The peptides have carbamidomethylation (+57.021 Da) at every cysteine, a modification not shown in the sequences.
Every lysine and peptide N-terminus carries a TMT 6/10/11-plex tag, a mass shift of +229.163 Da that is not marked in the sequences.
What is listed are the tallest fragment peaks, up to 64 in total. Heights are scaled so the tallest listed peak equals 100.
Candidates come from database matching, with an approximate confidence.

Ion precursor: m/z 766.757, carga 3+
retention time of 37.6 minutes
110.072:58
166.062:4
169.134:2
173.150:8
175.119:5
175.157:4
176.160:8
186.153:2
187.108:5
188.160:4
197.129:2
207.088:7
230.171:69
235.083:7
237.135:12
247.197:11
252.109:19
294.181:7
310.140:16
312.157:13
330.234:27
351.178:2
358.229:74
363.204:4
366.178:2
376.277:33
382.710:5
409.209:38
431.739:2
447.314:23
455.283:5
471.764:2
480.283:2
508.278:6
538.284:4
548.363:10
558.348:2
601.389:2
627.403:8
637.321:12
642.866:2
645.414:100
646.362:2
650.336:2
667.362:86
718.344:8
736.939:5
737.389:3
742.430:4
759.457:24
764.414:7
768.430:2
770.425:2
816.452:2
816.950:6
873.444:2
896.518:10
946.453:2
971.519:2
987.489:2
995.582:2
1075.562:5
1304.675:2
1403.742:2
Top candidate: QPPDPPVDVEVHNPTAK (almost certain)
Elemental formula: C97[13C]8H166N24[15N]2O31 | Monoisotopic mass: 2297.2421 Da | Source protein: Titin (Ttn, A2ASS6) | Precursor neutral mass: 2297.249 Da
Ion assignments: 376.277 -> y1, 447.314 -> y2, 548.363 -> y3, 645.414 -> y4, 759.457 -> y5, 896.518 -> y6, 995.582 -> y7, 816.452 -> y13^2, 358.229 -> b1, 455.283 -> b2, 667.362 -> b4, 764.414 -> b5, 1075.562 -> b8, 627.403 -> y4-H2O, 742.430 -> y5-NH3, 650.336 -> b4-NH3, 330.234 -> a1, 169.134 -> internal PV-CO, 197.129 -> internal PV, 237.135 -> internal VH, 252.109 -> internal HN, 294.181 -> internal PPV, 310.140 -> internal PPD, 312.157 -> internal PVD, 351.178 -> internal VHN, 366.178 -> internal EVH, 409.209 -> internal DPPV, 508.278 -> internal PPVDV, 637.321 -> internal PPVDVE, 110.072 -> Imm-H, 230.171 -> intact tag

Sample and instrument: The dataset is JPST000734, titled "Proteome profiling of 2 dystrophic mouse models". The specimen is from Mus musculus. Experimental condition: strain: C57BL/6 background; material: tibialis anterior muscle; health: mixed: healthy and Duchenne muscular dystrophy models; time: 80 weeks of age; multiplexed genotypes: wild type, mdx, mdx52 (3 mice each); fraction: IEF fraction 57. Proteins were proteolysed with trypsin. Fragment spectra were generated by HCD and measured on Q Exactive.